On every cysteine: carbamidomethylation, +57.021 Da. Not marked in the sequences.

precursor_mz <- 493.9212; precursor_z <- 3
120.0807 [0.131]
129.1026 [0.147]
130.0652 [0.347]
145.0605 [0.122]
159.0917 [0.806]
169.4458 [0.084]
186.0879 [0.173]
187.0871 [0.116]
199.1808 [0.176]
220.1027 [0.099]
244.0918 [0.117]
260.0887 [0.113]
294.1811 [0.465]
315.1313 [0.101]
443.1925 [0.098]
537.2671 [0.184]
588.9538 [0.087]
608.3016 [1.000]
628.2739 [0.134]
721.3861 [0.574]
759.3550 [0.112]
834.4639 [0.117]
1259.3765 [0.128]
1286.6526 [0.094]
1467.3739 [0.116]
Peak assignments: y2 at 294.1811 | y4 at 537.2671 | y5 at 608.3016 | y6 at 721.3861 | y7 at 834.4639 | b2 at 145.0605 | b3 at 260.0887 | b7 at 759.3550 | y1-H2O at 129.1026 | b6-H2O at 628.2739 | int. AN at 186.0879 | int. NE at 244.0918 | int. ANE at 315.1313 | immonium F at 120.0807 | immonium W at 159.0917
Ranked matches:
- SGDSLWLIANEFK | near certain
Mods: none
Formula: C68H102N16O21
Theoretical neutral mass: 1478.7405 Da
Precursor error: +0.8 ppm
Share of listed intensity explained: 76%
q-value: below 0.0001
Protein: Peptidoglycan endopeptidase LytF (lytF, O07532)
Position in protein: 98-110
Species: Bacillus subtilis
Order taken from the database: S1-G2, S4-W6, N10-E11, F12-K13

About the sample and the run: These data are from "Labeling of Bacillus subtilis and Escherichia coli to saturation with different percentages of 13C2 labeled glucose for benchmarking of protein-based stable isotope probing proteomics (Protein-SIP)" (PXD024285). Species in the dataset: Escherichia coli and Bacillus subtilis subsp. subtilis 6051-HGW. The sample: strain: ATCC 6051; material: cells; medium: Bacillus minimal medium with glucose; treatment: glucose-2-13C labeling; dose: 0% 13C2 glucose (natural abundance). Digestion of the proteins employed trypsin. Instrument: Q Exactive Plus; fragmentation: HCD.